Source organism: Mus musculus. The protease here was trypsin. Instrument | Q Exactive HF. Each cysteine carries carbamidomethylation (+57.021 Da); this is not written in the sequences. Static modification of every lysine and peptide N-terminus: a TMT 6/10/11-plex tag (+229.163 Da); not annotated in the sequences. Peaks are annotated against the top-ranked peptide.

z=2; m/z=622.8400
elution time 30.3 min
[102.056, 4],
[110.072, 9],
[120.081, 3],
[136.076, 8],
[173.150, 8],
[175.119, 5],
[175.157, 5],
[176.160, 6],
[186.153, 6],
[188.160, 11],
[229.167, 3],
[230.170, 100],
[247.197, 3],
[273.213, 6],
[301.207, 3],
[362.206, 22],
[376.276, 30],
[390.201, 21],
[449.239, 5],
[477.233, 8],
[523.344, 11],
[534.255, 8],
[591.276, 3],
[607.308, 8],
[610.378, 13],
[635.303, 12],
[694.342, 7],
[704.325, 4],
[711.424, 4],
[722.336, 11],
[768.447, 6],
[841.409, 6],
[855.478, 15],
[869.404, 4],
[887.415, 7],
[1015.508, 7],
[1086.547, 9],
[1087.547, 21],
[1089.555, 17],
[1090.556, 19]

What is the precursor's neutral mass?
1243.665 Da, where the mass equals 2 times (m/z − 1.00728).

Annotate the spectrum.
120.081 imm F | 230.170 intact tag | 362.206 a1 | 376.276 y1 | 390.201 b1 | 449.239 a2 | 477.233 b2 | 523.344 y2 | 534.255 b3 | 607.308 a4 | 610.378 y3 | 635.303 b4 | 694.342 a5 | 704.325 b5-H2O | 711.424 y4 | 722.336 b5 | 768.447 y5 | 841.409 a6 | 855.478 y6 | 869.404 b6

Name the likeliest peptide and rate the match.
CSGTSFK [confident, 99%]

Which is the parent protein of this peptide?
Titin (Ttn, A2ASS6), residues 29208 to 29214.